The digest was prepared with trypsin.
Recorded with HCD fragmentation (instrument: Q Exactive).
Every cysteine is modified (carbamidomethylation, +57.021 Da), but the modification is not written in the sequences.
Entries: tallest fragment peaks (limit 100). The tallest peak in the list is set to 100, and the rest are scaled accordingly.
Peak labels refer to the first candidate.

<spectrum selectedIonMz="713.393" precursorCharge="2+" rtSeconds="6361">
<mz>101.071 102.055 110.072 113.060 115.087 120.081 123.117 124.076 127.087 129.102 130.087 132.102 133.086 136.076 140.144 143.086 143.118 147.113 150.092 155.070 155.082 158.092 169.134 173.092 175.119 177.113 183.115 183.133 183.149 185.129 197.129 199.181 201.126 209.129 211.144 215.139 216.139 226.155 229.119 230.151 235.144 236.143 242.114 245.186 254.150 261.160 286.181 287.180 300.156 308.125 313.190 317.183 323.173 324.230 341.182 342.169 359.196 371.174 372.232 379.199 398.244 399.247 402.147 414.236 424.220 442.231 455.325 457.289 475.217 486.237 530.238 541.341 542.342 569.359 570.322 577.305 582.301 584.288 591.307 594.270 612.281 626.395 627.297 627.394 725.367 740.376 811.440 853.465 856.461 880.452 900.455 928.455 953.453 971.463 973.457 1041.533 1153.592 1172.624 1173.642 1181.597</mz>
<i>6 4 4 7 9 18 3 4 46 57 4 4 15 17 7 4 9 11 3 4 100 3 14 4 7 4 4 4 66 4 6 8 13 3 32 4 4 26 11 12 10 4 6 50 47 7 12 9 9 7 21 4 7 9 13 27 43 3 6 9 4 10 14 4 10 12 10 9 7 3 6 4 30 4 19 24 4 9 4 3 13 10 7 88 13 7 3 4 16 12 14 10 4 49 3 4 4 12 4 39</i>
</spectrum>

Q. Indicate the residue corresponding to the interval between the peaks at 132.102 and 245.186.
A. Spacing 113.084 -> leucine or isoleucine (L/I), residue mass 113.084.

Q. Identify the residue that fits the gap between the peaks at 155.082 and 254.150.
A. Difference 99.068, in line with valine (V) (residue mass 99.068).

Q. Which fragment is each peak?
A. 132.102 (y1) | 245.186 (y2) | 455.325 (y4) | 856.461 (y8) | 1172.624 (y11) | 155.082 (b2) | 254.150 (b3) | 341.182 (b4) | 442.231 (b5) | 570.322 (b6) | 811.440 (b9) | 971.463 (b10) | 486.237 (b10^2) | 1181.597 (b12) | 591.307 (b12^2) | 236.143 (b3-H2O) | 323.173 (b4-H2O) | 424.220 (b5-H2O) | 953.453 (b10-H2O) | 582.301 (b12-H2O^2) | 127.087 (a2) | 226.155 (a3) | 414.236 (a5) | 242.114 (internal-PGS) | 317.183 (internal-STK) | 324.230 (internal-PII) | 371.174 (internal-CPI) | 402.147 (internal-PGSC) | 612.281 (internal-PGSCPI)

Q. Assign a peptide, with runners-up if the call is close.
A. GPVSTKPGSCPIIL
Reliability: 99%
Competing matches: none

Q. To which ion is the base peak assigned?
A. Identity of m/z 155.082: b2 - the first 2 residues (GP), charge 1+.